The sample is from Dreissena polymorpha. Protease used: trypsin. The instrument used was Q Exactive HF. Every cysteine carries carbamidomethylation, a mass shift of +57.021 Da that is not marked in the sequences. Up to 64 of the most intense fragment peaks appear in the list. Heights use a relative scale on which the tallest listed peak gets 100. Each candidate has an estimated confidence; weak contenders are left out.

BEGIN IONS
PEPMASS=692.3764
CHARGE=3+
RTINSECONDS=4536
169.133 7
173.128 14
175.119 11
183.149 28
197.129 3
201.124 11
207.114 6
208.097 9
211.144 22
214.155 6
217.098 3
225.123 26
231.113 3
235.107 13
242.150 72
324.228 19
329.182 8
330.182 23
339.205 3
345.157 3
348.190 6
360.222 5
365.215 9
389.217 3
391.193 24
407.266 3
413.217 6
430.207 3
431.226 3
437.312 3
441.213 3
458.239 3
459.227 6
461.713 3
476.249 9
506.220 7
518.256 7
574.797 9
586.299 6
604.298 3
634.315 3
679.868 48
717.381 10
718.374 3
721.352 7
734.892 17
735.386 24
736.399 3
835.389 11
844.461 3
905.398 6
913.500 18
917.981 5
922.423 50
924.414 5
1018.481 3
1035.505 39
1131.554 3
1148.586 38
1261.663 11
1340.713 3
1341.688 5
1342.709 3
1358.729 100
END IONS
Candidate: unassigned